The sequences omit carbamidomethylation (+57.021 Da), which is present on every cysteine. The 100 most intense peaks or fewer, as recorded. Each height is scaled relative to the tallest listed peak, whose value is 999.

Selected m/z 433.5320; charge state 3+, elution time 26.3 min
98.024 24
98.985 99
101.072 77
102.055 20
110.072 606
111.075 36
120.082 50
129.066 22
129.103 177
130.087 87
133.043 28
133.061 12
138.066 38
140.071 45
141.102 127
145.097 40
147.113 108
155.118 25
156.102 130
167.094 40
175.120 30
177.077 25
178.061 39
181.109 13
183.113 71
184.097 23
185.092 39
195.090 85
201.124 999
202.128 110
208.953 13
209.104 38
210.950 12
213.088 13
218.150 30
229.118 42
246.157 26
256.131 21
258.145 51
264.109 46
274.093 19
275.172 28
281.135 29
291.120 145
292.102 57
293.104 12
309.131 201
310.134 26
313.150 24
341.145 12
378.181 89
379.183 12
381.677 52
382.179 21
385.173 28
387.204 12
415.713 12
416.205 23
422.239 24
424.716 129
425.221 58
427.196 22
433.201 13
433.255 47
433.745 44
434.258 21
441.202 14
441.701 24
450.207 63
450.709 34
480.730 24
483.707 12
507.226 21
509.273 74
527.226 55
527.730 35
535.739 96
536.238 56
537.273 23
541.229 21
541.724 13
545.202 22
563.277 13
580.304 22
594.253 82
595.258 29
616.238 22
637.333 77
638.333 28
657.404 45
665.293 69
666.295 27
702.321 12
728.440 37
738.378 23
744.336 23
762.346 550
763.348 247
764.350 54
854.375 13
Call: DINGHPASECAK (confidence 99%)
PTMs: only the fixed ones | Formula: C52H83N17O20S | Monoisotopic mass: 1297.5721 Da | Precursor mass error: +1.6 ppm | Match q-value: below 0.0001 | From protein: A disintegrin and metalloproteinase with thrombospondin motifs 1 (Adamts1, P97857) | Position in protein: 884-895 | Organism: Mus musculus | Measured neutral mass: 1297.574 Da
Annotation:
mz,ion
147.113,y1+
218.150,y2+
378.181,y3+
507.226,y4+
594.253,y5+
665.293,y6+
762.346,y7+
381.677,y7++
450.207,y8++
535.739,y10++
229.118,b2+
541.229,b10++
129.103,y1-H2O+
130.087,y1-NH3+
744.336,y7-H2O+
441.202,y8-H2O++
527.226,y10-NH3++
201.124,a2+
167.094,internal GH-CO
195.090,internal GH
256.131,internal PAS
309.131,internal NGH
385.173,internal PASE
545.202,internal PASEC
616.238,internal PASECA
102.055,imm. E
110.072,imm. H
133.043,imm. C(cam)
111.075,imm. H isotope
202.128,a2+ isotope
310.134,internal NGH isotope
379.183,y3+ isotope
382.179,y7++ isotope
450.709,y8++ isotope
527.730,y10-NH3++ isotope
536.238,y10++ isotope
595.258,y5+ isotope
666.295,y6+ isotope
763.348,y7+ isotope
764.350,y7+ 2nd isotope

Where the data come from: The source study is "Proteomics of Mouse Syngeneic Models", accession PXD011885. The sample was prepared from Mus musculus. Recorded for this sample: strain: RENCA; tumor type: renal cancer; extract: membrane-enriched fraction. Digestion: trypsin. Peptides were fragmented with HCD and the spectra were recorded on Q Exactive.